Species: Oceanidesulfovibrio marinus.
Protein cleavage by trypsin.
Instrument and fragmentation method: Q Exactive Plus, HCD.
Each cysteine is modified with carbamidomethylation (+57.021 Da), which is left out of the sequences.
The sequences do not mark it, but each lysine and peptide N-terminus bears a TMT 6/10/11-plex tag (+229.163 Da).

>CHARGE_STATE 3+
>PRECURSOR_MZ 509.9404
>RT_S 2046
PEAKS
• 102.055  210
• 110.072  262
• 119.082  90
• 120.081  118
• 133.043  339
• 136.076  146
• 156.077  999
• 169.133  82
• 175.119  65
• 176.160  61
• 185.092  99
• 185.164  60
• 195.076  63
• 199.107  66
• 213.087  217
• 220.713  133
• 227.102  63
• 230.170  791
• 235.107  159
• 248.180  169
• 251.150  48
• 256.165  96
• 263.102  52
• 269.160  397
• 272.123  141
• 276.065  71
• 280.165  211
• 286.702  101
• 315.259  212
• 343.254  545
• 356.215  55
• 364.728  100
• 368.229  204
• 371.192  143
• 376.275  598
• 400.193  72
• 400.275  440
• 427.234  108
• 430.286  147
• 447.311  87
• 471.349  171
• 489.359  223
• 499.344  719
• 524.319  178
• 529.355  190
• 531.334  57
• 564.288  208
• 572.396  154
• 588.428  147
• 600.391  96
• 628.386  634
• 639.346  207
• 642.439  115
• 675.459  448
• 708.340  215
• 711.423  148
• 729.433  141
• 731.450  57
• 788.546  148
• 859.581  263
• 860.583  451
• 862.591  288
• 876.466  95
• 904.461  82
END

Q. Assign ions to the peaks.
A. 156.077 = y1 +H, 269.160 = y2 +I, 368.229 = y3 +V, 524.319 = y5 +GV, 639.346 = y6 +D, 400.193 = y7(2+) +C, 343.254 = b1 +L, 400.275 = b2 +G, 499.344 = b3 +V, 628.386 = b4 +E, 729.433 = b5 +T, 251.150 = y2-H2O, 711.423 = b5-H2O, 315.259 = a1, 471.349 = a3, 600.391 = a4, 256.165 = int(GVV), 272.123 = int(DGV), 371.192 = int(DGVV), 102.055 = imm. E, 110.072 = imm. H, 133.043 = imm. C(cam), 230.170 = cleaved tag

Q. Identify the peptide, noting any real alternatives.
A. LGVETCDGVVIH
Match confidence: 0.99
Alternatives: none found

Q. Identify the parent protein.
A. sulfate adenylyltransferase (sat, A0A6P1ZKR7), residues 223 to 234.

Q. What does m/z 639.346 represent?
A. The signal at m/z 639.346 corresponds to y6, namely the last 6 residues (DGVVIH), charge 1+.

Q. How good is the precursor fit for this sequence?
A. Referenced to the computed m/z of 509.9395, the error is +1.8 ppm.